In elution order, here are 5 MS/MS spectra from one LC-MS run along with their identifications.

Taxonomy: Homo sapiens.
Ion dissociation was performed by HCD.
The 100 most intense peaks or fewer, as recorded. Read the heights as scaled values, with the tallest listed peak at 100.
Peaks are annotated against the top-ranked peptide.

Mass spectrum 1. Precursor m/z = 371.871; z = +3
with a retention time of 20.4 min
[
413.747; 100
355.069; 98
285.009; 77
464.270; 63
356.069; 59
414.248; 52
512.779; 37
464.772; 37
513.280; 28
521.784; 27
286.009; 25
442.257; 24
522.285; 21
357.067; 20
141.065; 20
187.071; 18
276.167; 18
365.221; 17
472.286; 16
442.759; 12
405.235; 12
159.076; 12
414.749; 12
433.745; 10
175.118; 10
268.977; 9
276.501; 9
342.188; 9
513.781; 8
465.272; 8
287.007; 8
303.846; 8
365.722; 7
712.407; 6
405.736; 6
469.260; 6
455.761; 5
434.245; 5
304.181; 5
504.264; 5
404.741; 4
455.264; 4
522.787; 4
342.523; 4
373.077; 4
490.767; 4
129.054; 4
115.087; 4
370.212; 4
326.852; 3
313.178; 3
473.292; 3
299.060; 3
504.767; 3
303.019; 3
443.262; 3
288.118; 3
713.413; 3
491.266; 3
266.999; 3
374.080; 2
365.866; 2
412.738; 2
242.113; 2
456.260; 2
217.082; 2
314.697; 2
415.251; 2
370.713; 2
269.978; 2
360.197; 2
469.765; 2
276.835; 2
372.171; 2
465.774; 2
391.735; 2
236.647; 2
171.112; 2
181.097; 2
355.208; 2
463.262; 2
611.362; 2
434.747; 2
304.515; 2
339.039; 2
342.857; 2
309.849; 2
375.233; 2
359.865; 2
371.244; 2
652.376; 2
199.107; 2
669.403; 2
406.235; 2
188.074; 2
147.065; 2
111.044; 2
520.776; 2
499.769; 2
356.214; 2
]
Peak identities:
| m/z | ion |
|---|---|
| 175.118 | y1 |
| 276.167 | y2 |
| 375.233 | y3 |
| 472.286 | y4 |
| 236.647 | y4 2+ |
| 314.697 | y5 2+ |
| 365.221 | y6 2+ |
| 413.747 | y7 2+ |
| 464.270 | y8 2+ |
| 309.849 | y8 3+ |
| 521.784 | y9 2+ |
| 187.071 | b2 |
| 288.118 | b3 |
| 455.264 | y4-NH3 |
| 611.362 | y5-NH3 |
| 712.407 | y6-NH3 |
| 404.741 | y7-H2O 2+ |
| 405.235 | y7-NH3 2+ |
| 455.761 | y8-NH3 2+ |
| 512.779 | y9-H2O 2+ |
| 159.076 | a2 |
| 365.866 | p-H2O 3+ |
| 171.112 | int(TP-CO) |
| 181.097 | int(TP-H2O) |
| 199.107 | int(TP) |
| 217.082 | int(DT) |
| 355.208 | int(PTR) |
| 652.376 | int(PTRPVT) |
| 188.074 | b2 13C |
| 365.722 | y6 2+ 13C |
| 405.736 | y7-NH3 2+ 13C |
| 406.235 | y7-NH3 2+ 13C2 |
| 414.248 | y7 2+ 13C |
| 414.749 | y7 2+ 13C2 |
| 415.251 | y7 2+ 13C3 |
| 456.260 | y8-NH3 2+ 13C |
| 464.772 | y8 2+ 13C |
| 465.272 | y8 2+ 13C2 |
| 465.774 | y8 2+ 13C3 |
| 473.292 | y4 13C |
| 513.280 | y9-H2O 2+ 13C |
| 513.781 | y9-H2O 2+ 13C2 |
| 522.285 | y9 2+ 13C |
| 522.787 | y9 2+ 13C2 |
| 713.413 | y6-NH3 13C |
Call: ADTPTRPVTR
Estimated probability: 0.99

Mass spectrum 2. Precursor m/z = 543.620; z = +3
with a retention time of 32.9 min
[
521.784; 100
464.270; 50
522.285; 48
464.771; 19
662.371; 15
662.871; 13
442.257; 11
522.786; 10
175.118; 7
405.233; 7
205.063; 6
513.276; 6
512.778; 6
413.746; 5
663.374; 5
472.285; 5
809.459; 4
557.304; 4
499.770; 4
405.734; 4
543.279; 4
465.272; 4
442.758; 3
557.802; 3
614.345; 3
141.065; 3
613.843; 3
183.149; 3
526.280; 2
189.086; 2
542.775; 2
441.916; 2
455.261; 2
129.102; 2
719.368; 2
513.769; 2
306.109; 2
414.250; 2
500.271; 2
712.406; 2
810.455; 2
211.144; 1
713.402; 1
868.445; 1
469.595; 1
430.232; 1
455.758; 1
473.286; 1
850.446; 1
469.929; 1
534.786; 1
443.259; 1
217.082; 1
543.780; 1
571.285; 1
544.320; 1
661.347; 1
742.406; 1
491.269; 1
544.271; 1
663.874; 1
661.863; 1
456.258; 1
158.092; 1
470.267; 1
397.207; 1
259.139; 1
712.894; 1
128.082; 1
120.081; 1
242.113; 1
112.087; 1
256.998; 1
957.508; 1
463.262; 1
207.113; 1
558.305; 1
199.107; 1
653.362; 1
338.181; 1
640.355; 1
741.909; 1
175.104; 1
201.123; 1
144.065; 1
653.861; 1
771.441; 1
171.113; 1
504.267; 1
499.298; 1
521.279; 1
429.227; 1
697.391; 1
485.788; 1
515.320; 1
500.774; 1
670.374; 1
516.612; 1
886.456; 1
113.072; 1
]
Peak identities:
| m/z | ion |
|---|---|
| 175.118 | y1 |
| 472.285 | y4 |
| 413.746 | y7 2+ |
| 464.270 | y8 2+ |
| 521.784 | y9 2+ |
| 557.304 | y10 2+ |
| 613.843 | y11 2+ |
| 662.371 | y12 2+ |
| 441.916 | y12 3+ |
| 712.894 | y13 2+ |
| 205.063 | b2 |
| 306.109 | b3 |
| 158.092 | y1-NH3 |
| 259.139 | y2-NH3 |
| 455.261 | y4-NH3 |
| 712.406 | y6-NH3 |
| 809.459 | y7-NH3 |
| 405.233 | y7-NH3 2+ |
| 512.778 | y9-H2O 2+ |
| 513.276 | y9-NH3 2+ |
| 653.362 | y12-H2O 2+ |
| 141.065 | b2-CH4SO |
| 242.113 | b3-CH4SO |
| 522.285 | p-CH4SO 3+ |
| 171.113 | int(TP-CO) |
| 183.149 | int(PL-CO) |
| 189.086 | int(DT-CO) |
| 199.107 | int(TP) |
| 201.123 | int(VT) |
| 211.144 | int(PL) |
| 217.082 | int(DT) |
| 397.207 | int(PLAD) |
| 456.258 | int(TPTR) |
| 112.087 | R-NH3 immonium |
| 405.734 | y7-NH3 2+ 13C |
| 414.250 | y7 2+ 13C |
| 464.771 | y8 2+ 13C |
| 465.272 | y8 2+ 13C2 |
| 473.286 | y4 13C |
| 557.802 | y10 2+ 13C |
| 558.305 | y10 2+ 13C2 |
| 614.345 | y11 2+ 13C |
| 653.861 | y12-H2O 2+ 13C |
| 662.871 | y12 2+ 13C |
| 663.374 | y12 2+ 13C2 |
| 663.874 | y12 2+ 13C3 |
| 713.402 | y13 2+ 13C |
| 810.455 | y7-NH3 13C |
Call: M[Oxidation]GTPLADTPTRPVTR
Estimated probability: 0.99

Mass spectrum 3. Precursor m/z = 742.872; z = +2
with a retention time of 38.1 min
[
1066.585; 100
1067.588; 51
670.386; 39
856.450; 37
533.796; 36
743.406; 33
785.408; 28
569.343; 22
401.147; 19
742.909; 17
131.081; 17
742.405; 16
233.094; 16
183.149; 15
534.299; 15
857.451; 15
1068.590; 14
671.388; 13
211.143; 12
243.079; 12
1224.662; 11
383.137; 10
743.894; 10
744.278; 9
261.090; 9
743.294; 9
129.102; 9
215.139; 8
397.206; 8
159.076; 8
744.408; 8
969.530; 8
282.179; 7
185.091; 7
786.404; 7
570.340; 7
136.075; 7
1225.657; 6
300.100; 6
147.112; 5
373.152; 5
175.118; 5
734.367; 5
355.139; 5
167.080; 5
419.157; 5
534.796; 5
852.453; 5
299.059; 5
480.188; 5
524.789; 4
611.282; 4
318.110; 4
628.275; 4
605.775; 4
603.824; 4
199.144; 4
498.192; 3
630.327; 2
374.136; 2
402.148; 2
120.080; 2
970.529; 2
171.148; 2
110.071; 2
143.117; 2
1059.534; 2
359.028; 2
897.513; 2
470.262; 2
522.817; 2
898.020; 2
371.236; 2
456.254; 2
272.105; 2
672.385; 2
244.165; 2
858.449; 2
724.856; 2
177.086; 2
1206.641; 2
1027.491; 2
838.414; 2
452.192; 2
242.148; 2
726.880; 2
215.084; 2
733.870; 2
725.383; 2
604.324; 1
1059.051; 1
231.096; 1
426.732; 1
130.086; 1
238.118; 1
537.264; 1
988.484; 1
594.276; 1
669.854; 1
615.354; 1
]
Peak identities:
| m/z | ion |
|---|---|
| 215.139 | y2 |
| 371.236 | y3 |
| 569.343 | y5 |
| 670.386 | y6 |
| 785.408 | y7 |
| 856.450 | y8 |
| 969.530 | y9 |
| 1066.585 | y10 |
| 533.796 | y10 2+ |
| 1224.662 | y12 |
| 261.090 | b2 |
| 318.110 | b3 |
| 419.157 | b4 |
| 524.789 | y10-H2O 2+ |
| 1206.641 | y12-H2O |
| 603.824 | y12-H2O 2+ |
| 243.079 | b2-H2O |
| 300.100 | b3-H2O |
| 401.147 | b4-H2O |
| 498.192 | b5-H2O |
| 611.282 | b6-H2O |
| 233.094 | a2 |
| 733.870 | p-H2O 2+ |
| 734.367 | p-NH3 2+ |
| 131.081 | int(GT-CO) |
| 159.076 | int(GT) |
| 183.149 | int(PL-CO) |
| 211.143 | int(PL) |
| 282.179 | int(PLA) |
| 397.206 | int(PLAD) |
| 456.254 | int(TPTR) |
| 402.148 | b4-H2O 13C |
| 534.299 | y10 2+ 13C |
| 534.796 | y10 2+ 13C2 |
| 604.324 | y12-H2O 2+ 13C |
| 671.388 | y6 13C |
| 672.385 | y6 13C2 |
| 857.451 | y8 13C |
| 858.449 | y8 13C2 |
| 970.529 | y9 13C |
| 1067.588 | y10 13C |
| 1068.590 | y10 13C2 |
| 1225.657 | y12 13C |
Call: EMGTPLADTPTRPV
Estimated probability: 0.99

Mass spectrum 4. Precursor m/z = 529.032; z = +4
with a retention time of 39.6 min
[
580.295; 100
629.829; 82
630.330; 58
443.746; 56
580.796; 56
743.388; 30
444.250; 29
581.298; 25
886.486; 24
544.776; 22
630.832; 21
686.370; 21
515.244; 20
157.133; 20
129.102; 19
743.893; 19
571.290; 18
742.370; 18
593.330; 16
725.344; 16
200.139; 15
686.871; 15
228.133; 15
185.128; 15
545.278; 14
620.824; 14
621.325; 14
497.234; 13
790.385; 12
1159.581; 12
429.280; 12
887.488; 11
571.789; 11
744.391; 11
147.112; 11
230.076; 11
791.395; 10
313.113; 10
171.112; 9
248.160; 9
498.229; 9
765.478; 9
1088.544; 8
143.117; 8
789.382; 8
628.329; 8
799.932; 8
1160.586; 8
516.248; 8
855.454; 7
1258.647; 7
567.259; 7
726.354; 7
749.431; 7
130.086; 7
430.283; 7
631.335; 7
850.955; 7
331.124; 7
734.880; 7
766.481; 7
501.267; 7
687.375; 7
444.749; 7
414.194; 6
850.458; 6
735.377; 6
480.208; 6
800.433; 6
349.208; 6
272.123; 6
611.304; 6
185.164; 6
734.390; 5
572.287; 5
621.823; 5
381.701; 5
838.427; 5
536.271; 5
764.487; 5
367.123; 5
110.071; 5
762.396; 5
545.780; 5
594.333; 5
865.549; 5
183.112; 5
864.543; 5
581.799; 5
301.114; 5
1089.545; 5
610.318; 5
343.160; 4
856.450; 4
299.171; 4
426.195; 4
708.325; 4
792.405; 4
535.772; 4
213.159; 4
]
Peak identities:
| m/z | ion |
|---|---|
| 147.112 | y1 |
| 248.160 | y2 |
| 349.208 | y3 |
| 593.330 | y5 |
| 749.431 | y6 |
| 886.486 | y7 |
| 443.746 | y7 2+ |
| 1088.544 | y9 |
| 544.776 | y9 2+ |
| 1159.581 | y10 |
| 580.295 | y10 2+ |
| 1258.647 | y11 |
| 629.829 | y11 2+ |
| 686.370 | y12 2+ |
| 743.388 | y13 2+ |
| 799.932 | y14 2+ |
| 850.458 | y15 2+ |
| 185.128 | b2 |
| 299.171 | b3 |
| 414.194 | b4 |
| 515.244 | b5 |
| 628.329 | b6 |
| 742.370 | b7 |
| 855.454 | b8 |
| 129.102 | y1-H2O |
| 130.086 | y1-NH3 |
| 535.772 | y9-H2O 2+ |
| 571.290 | y10-H2O 2+ |
| 620.824 | y11-H2O 2+ |
| 734.390 | y13-H2O 2+ |
| 734.880 | y13-NH3 2+ |
| 497.234 | b5-H2O |
| 610.318 | b6-H2O |
| 611.304 | b6-NH3 |
| 725.344 | b7-NH3 |
| 838.427 | b8-NH3 |
| 157.133 | a2 |
| 143.117 | int(VA-CO) |
| 171.112 | int(VA) |
| 185.164 | int(IV-CO) |
| 200.139 | int(LN-CO) |
| 213.159 | int(IV) |
| 228.133 | int(LN) |
| 230.076 | int(ND) |
| 301.114 | int(AND) |
| 313.113 | int(NDT-H2O) |
| 331.124 | int(NDT) |
| 110.071 | H immonium |
| 444.250 | y7 2+ 13C |
| 444.749 | y7 2+ 13C2 |
| 516.248 | b5 13C |
| 536.271 | y9-H2O 2+ 13C |
| 545.278 | y9 2+ 13C |
| 545.780 | y9 2+ 13C2 |
| 571.789 | y10-H2O 2+ 13C |
| 572.287 | y10-H2O 2+ 13C2 |
| 580.796 | y10 2+ 13C |
| 581.298 | y10 2+ 13C2 |
| 581.799 | y10 2+ 13C3 |
| 594.333 | y5 13C |
| 621.325 | y11-H2O 2+ 13C |
| 621.823 | y11-H2O 2+ 13C2 |
| 630.330 | y11 2+ 13C |
| 630.832 | y11 2+ 13C2 |
| 631.335 | y11 2+ 13C3 |
| 686.871 | y12 2+ 13C |
| 687.375 | y12 2+ 13C2 |
| 735.377 | y13-NH3 2+ 13C |
| 743.893 | y13 2+ 13C |
| 744.391 | y13 2+ 13C2 |
| 800.433 | y14 2+ 13C |
| 850.955 | y15 2+ 13C |
| 856.450 | b8 13C |
| 887.488 | y7 13C |
| 1089.545 | y9 13C |
| 1160.586 | y10 13C |
Call: LANDTLNIVASDHRPFTTK
Estimated probability: 0.99

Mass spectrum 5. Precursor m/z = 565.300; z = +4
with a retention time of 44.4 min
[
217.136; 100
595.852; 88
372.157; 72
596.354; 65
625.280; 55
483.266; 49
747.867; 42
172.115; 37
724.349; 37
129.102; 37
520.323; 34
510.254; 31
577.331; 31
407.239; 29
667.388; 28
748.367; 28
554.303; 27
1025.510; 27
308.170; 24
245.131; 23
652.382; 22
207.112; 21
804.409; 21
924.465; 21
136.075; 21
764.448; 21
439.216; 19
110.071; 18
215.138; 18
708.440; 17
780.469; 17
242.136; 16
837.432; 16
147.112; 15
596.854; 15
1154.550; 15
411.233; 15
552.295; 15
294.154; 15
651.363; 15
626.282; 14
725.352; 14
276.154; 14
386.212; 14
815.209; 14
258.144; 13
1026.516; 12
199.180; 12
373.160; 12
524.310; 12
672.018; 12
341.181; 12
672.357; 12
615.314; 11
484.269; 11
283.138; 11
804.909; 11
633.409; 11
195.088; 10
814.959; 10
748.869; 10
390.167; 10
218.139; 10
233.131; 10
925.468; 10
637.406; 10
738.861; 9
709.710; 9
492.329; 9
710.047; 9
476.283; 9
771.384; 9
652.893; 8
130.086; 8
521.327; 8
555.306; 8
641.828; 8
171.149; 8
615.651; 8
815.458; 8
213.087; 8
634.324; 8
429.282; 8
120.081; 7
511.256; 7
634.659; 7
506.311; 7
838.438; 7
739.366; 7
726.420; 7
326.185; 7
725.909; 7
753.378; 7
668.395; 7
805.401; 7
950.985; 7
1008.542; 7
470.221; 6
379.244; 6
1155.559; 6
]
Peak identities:
| m/z | ion |
|---|---|
| 147.112 | y1 |
| 276.154 | y2 |
| 439.216 | y3 |
| 510.254 | y4 |
| 625.280 | y5 |
| 724.349 | y6 |
| 837.432 | y7 |
| 924.465 | y8 |
| 1025.510 | y9 |
| 1154.550 | y10 |
| 641.828 | y11 2+ |
| 747.867 | y13 2+ |
| 804.409 | y14 2+ |
| 615.314 | y16 3+ |
| 950.985 | y17 2+ |
| 634.324 | y17 3+ |
| 672.018 | y18 3+ |
| 709.710 | y19 3+ |
| 245.131 | b2 |
| 552.295 | b5 |
| 651.363 | b6 |
| 326.185 | b6 2+ |
| 764.448 | b7 |
| 129.102 | y1-H2O |
| 130.086 | y1-NH3 |
| 258.144 | y2-H2O |
| 738.861 | y13-H2O 2+ |
| 217.136 | a2 |
| 294.154 | int(GHV) |
| 308.170 | int(IGH) |
| 341.181 | int(PDK) |
| 407.239 | int(IGHV) |
| 470.221 | int(PDKE) |
| 110.071 | H immonium |
| 136.075 | Y immonium |
| 218.139 | a2 13C |
| 511.256 | y4 13C |
| 615.651 | y16 3+ 13C |
| 626.282 | y5 13C |
| 634.659 | y17 3+ 13C |
| 672.357 | y18 3+ 13C |
| 710.047 | y19 3+ 13C |
| 725.352 | y6 13C |
| 739.366 | y13-H2O 2+ 13C |
| 748.367 | y13 2+ 13C |
| 748.869 | y13 2+ 13C2 |
| 804.909 | y14 2+ 13C |
| 838.438 | y7 13C |
| 925.468 | y8 13C |
| 1026.516 | y9 13C |
| 1155.559 | y10 13C |
Call: MIIGHVLPDKETSLVDAYEK
Estimated probability: 0.99